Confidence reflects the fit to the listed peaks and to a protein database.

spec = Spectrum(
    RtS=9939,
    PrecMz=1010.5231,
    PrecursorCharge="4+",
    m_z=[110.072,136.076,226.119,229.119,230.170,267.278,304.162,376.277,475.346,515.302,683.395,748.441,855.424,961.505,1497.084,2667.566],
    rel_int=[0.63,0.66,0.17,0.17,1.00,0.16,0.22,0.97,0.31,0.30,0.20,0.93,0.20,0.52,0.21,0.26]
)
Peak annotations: none made
Best match: no reliable match
Neutral mass: 4038.063 Da

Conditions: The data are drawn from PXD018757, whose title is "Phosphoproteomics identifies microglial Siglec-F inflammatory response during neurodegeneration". Organism(s): Mus musculus. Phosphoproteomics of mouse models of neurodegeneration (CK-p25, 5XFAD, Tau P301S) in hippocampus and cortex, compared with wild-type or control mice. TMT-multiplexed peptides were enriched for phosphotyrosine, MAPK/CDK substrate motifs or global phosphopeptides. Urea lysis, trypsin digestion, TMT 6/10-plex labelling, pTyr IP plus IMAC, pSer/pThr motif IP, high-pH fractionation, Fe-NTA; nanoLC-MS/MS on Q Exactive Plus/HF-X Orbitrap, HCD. Recorded for this sample: method: TMT labelled, phosphopeptide enrichment, LC-MS/MS. Enzyme used for proteolysis: trypsin. Fragment ions were generated by HCD.